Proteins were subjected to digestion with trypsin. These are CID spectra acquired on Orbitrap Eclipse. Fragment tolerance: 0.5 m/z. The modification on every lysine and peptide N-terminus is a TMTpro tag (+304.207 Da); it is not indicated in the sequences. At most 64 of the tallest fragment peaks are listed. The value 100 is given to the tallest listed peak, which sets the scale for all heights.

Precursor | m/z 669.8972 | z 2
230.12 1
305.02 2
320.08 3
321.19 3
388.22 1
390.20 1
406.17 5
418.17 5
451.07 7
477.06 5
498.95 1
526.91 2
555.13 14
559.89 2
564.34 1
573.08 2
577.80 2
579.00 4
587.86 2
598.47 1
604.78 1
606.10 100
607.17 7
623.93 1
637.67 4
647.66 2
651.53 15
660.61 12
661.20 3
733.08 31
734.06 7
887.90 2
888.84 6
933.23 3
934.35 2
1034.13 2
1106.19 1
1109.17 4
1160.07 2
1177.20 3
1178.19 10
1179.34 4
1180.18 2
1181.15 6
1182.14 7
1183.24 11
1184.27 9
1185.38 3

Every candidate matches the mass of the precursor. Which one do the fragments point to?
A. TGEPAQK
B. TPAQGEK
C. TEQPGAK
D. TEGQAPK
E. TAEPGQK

E, which is TAEPGQK. b and y ions that find a matching peak: 5 for A, 5 for B, 5 for C, 4 for D and 8 for E.

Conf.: strong, 95%
Ions assigned:
- 406.17: b1
- 451.07: y1
- 477.06: b2
- 579.00: y2
- 606.10: b3
- 607.17: b3+i
- 660.61: prec-H2O^2
- 733.08: y4
- 734.06: y4+i
- 933.23: y6
- 934.35: y6+i